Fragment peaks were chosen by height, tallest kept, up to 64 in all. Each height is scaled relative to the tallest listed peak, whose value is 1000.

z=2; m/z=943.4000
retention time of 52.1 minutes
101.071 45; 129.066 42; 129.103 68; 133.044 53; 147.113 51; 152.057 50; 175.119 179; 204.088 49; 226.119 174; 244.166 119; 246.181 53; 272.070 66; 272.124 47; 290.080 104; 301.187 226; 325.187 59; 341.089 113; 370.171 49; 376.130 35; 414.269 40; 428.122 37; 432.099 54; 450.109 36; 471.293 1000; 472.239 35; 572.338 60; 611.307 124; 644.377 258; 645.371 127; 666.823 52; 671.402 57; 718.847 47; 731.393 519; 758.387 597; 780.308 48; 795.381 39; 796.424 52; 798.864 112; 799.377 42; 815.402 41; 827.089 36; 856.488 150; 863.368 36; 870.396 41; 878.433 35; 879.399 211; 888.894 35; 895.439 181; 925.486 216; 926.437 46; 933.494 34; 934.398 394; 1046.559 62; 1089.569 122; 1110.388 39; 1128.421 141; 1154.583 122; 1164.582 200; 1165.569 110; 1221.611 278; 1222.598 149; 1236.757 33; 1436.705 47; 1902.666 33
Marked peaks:
147.113	y1 +K
244.166	y2 +P
301.187	y3 +G
414.269	y4 +L
758.387	y7 +PSC[+57.0215]
895.439	y8 +H
1164.582	y11 +PTA
1221.611	y12 +G
611.307	y12++
1436.705	y14 +SQ
718.847	y14++
798.864	y15++ +C[+57.0215]
290.080	b2 +EC[+57.0215]
450.109	b3 +C[+57.0215]
1128.421	b10
129.103	y1-H2O
666.823	y13-NH3++
272.070	b2-H2O
432.099	b3-H2O
934.398	parent-H2O++
370.171	internal SQGP
376.130	internal C[+57.0215]SQ
101.071	imm Q
133.044	imm C(cam)
Proposed peptide: EC[+57.0215]C[+57.0215]SQGPTAHPSC[+57.0215]LGPK
P(correct): 0.99
Other possibilities: -
Theoretical neutral mass: 1884.7917 Da; Bonds covered: 10 of 16; Protein's organism: Homo sapiens; Order not shown by the fragments: E1-C2, S4-Q5, P7-A9, P11-C13

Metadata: The material is from Homo sapiens. The sample: material: cells; extract: HLA class I bound peptides (immunoprecipitation); fraction: SCX fraction 1. Fragmentation was done with HCD.